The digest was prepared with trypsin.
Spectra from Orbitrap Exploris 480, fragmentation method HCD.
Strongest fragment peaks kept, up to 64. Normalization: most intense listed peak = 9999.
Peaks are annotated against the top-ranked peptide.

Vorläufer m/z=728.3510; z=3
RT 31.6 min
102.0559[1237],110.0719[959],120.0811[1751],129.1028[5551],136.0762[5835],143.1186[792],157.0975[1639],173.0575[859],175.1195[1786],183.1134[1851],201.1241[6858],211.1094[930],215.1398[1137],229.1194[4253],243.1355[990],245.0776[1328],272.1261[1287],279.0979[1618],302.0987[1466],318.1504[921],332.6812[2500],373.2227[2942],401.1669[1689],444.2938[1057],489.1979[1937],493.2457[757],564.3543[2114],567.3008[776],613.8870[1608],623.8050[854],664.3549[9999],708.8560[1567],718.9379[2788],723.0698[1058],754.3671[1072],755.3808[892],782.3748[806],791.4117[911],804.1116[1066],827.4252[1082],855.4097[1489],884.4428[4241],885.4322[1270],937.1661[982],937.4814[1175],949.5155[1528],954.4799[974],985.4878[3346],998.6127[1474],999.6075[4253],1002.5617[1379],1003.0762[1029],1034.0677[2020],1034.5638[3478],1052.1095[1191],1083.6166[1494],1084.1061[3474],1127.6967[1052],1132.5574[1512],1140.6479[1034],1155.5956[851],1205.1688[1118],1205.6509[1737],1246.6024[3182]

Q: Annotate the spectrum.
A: 102.0559 a1+ | 110.0719 immonium H | 120.0811 immonium F | 136.0762 immonium Y | 175.1195 y1+ | 201.1241 a2+ | 211.1094 b2-H2O+ | 229.1194 b2+ | 279.0979 int(YD) | 318.1504 int(LM[Oxidation]G) | 332.6812 y6++ | 373.2227 y3+ | 489.1979 b4-H2O+ | 493.2457 y9++ | 567.3008 y5+ | 623.8050 y11++ | 664.3549 y6+ | 708.8560 y13++ | 782.3748 y14++ | 827.4252 y7+ | 884.4428 y8+ | 985.4878 y9+ | 1132.5574 y10+ | 1246.6024 y11+

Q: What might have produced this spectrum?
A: EVYDLM[Oxidation]GINFTGYPGHPTR - firm